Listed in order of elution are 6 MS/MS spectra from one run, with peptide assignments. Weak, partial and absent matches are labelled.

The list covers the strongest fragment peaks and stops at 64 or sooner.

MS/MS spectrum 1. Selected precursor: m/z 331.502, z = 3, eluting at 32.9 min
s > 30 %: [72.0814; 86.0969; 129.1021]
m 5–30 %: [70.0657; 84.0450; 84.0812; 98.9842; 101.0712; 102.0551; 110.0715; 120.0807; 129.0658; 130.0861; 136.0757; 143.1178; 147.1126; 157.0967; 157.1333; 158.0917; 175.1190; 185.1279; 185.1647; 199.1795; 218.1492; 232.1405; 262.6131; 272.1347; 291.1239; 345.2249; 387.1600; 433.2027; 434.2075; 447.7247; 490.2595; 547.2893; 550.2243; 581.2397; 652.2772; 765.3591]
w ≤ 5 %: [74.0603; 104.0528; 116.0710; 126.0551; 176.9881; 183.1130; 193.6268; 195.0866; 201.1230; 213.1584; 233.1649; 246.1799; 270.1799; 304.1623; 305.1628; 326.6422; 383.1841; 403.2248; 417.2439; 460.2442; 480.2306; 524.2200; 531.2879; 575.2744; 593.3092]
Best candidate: AGVLAGHDN(-17.03)R, likely, 75%
Fragment ions: 86.0969 immonium L/I | 72.0814 immonium V | 129.1021 internal GV-CO | 652.2772 y6 | 581.2397 y5 | 175.1190 y1 | 387.1600 y3 | 185.1279 internal LA | 157.1333 internal LA-CO | 101.0712 a2 | 262.6131 y4²⁺ | 129.0658 b2 | 110.0715 immonium H | 157.0967 internal GV | 765.3591 y7 | 272.1347 y2 | 158.0917 y1-NH3 | 291.1239 y5²⁺ | 185.1647 internal VL-CO | 326.6422 y6²⁺ | 270.1799 internal GVL | 195.0866 internal GH | 383.1841 y7²⁺ | 524.2200 y4 | 213.1584 internal VL

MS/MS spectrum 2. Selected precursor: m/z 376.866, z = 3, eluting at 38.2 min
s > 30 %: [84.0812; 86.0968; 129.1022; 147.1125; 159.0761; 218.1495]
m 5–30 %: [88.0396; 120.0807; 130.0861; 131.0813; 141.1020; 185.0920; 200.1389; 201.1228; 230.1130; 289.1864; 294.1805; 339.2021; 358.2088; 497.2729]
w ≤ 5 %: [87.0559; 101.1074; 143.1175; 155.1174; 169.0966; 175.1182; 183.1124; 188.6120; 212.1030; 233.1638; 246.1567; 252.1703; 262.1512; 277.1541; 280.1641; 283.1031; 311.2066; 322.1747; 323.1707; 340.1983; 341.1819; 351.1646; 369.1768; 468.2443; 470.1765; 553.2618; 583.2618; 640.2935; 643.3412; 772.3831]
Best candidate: N(-17.03)LKEDGISAAK, likely, 70%
Fragment ions: 218.1495 y2 | 147.1125 y1 | 86.0968 immonium L/I | 129.1022 y1-H2O | 159.0761 internal SA | 84.0812 immonium K-NH3 | 200.1389 y2-H2O | 130.0861 y1-NH3 | 289.1864 y3 | 131.0813 internal SA-CO | 230.1130 internal SAA | 339.2021 b3 | 88.0396 immonium D | 201.1228 y2-NH3 | 358.2088 y4-H2O | 322.1747 b3-NH3 | 183.1124 a2 | 188.6120 y4²⁺ | 101.1074 immonium K | 772.3831 y8-H2O | 640.2935 b6 | 311.2066 a3 | 643.3412 y7-H2O | 468.2443 b4 | 212.1030 internal SAA-H2O

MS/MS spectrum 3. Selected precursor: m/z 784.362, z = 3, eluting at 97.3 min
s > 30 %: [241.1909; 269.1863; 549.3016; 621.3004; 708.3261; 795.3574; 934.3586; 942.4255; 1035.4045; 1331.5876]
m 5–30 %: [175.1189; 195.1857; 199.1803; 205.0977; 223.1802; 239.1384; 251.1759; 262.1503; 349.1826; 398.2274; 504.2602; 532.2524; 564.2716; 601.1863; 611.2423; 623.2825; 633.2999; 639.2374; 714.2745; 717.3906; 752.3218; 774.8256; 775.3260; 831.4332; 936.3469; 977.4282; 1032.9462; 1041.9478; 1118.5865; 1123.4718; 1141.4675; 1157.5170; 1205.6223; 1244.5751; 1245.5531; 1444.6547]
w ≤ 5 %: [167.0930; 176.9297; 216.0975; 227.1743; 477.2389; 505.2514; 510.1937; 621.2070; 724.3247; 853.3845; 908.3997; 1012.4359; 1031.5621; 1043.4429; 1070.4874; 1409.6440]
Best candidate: (+42.01)-LLEGEDAHLSSSQFSSGSQSSR, very likely, 85%
Fragment ions: 241.1909 a2 | 795.3574 y8 | 708.3261 y7 | 942.4255 y9 | 1331.5876 y13 | 621.3004 y6 | 269.1863 b2 | 1444.6547 y14 | 977.4282 y19²⁺ | 175.1189 y1 | 1041.9478 y20²⁺ | 1157.5170 y11 | 251.1759 b2-H2O | 398.2274 b3 | 349.1826 y3 | 1032.9462 y20-H2O²⁺ | 262.1503 y2 | 564.2716 y5 | 1409.6440 b13 | 477.2389 y4 | 1070.4874 y10 | 216.0975 internal SQ

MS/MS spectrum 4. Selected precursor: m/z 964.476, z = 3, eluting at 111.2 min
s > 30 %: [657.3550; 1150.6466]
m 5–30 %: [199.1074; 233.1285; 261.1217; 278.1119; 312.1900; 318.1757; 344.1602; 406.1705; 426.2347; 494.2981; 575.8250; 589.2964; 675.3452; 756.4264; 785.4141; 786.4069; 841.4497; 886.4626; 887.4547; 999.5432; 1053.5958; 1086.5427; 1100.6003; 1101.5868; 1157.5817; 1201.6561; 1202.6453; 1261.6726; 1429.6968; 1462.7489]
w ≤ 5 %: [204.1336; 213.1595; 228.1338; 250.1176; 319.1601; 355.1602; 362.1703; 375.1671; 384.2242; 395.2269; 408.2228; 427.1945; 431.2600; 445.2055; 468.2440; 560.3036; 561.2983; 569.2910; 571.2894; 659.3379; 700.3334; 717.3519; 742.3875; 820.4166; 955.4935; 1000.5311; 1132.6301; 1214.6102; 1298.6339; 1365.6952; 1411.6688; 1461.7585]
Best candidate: IVQTYHVNMAGTNPYTTITPQ(+0.98)EINGK, likely, 65% or IVQTYHVNMAGTNPYTTITPQEIN(+0.98)GK, long shot, 10%
Localization is not certain.
Fragment ions for the leading candidate: 1429.6968 b13 | 887.4547 y8 | 786.4069 y7 | 1202.6453 y11 | 1157.5817 b10 | 1086.5427 b9 | 841.4497 b7 | 318.1757 y3 | 344.1602 internal AGTN | 1462.7489 y13 | 1101.5868 y10 | 312.1900 internal ITP | 742.3875 b6 | 362.1703 internal PYT | 1000.5311 y9 | 204.1336 y2 | 1411.6688 b13-H2O | 213.1595 b2 | 955.4935 b8 | 560.3036 y5 | 1214.6102 b11 | 1298.6339 b12-NH3 | 431.2600 y4 | 1365.6952 y12 | 375.1671 internal NPY

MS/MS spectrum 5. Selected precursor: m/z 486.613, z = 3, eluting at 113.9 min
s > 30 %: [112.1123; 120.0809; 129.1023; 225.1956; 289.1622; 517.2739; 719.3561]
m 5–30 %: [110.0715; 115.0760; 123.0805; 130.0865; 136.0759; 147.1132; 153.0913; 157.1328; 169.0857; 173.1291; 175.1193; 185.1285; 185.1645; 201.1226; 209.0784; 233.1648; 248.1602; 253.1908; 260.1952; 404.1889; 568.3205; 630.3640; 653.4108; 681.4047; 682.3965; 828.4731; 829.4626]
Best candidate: LSRPNIFILN(+0.98)NR, very likely, 95%
Protein match: Mitofusin-2 (Mfn2, Q80U63); Residues: 248-259; Taxon: Mus musculus
Fragment ions: 120.0809 immonium F | 289.1622 y2 | 517.2739 y4 | 681.4047 b6 | 175.1193 y1 | 404.1889 y3 | 653.4108 a6 | 201.1226 b2 | 568.3205 b5 | 828.4731 b7 | 173.1291 a2

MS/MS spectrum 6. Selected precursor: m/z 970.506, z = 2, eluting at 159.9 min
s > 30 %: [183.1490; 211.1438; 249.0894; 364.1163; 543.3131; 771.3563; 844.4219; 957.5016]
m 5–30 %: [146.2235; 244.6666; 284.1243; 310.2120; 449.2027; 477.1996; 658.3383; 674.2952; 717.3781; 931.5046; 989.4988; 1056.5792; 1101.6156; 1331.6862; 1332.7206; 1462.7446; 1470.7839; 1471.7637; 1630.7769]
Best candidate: (+26.02)-IAVGSDSDLVIWDPDALK, toss-up, 40%
Fragment ions: 543.3131 y5 | 211.1438 b2 | 183.1490 a2 | 844.4219 y7 | 957.5016 y8 | 771.3563 b8 | 310.2120 b3 | 658.3383 y6 | 1630.7769 y15 | 1056.5792 y9 | 284.1243 internal PDA

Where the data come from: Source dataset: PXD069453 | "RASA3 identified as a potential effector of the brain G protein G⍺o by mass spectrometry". The sample analysed here came from Mus musculus. The sample: material: whole brain lysate immunoprecipitate; treatment: anti-Gαo IP, GDP; dose: 100 µM nucleotide; extract: gel plug in-gel tryptic digest. Proteins were digested with trypsin. Source instrument: Q Exactive Plus.